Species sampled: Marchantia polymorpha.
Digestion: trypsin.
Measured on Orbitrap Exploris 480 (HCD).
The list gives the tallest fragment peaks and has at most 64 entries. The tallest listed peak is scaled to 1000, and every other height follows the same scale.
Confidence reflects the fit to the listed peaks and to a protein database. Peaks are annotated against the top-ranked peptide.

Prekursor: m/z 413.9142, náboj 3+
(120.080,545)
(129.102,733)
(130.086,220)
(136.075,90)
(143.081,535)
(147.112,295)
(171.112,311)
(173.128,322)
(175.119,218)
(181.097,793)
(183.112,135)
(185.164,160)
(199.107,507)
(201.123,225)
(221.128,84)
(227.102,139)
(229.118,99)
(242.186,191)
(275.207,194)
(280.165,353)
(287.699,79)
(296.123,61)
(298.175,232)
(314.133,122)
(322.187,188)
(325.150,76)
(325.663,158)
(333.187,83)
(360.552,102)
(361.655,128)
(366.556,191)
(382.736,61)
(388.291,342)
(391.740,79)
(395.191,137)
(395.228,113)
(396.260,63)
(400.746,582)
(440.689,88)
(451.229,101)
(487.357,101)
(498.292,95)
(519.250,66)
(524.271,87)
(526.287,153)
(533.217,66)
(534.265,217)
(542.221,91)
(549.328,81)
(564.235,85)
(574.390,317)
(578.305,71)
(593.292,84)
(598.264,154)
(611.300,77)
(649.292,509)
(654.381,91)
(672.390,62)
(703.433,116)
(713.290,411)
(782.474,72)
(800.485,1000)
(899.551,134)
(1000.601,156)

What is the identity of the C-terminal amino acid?
K (lysine).

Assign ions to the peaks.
{"147.112": "y1 +K", "275.207": "y2 +K", "388.291": "y3 +L", "487.357": "y4 +V", "574.390": "y5 +S", "287.699": "y5^2", "703.433": "y6 +E", "800.485": "y7 +P", "400.746": "y7^2", "899.551": "y8 +V", "1000.601": "y9 +T", "549.328": "y10^2 +P", "366.556": "y10^3", "143.081": "b2 +AA", "129.102": "y1-H2O", "130.086": "y1-NH3", "782.474": "y7-H2O", "391.740": "y7-H2O^2", "280.165": "internal PTV-H2O", "296.123": "internal PES-H2O", "298.175": "internal PTV", "314.133": "internal PES", "395.228": "internal PTVP", "524.271": "internal PTVPE", "526.287": "internal PESVL", "611.300": "internal PTVPES", "654.381": "internal PESVLK"}

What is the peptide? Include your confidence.
1. AAPTVPESVLKK (99%)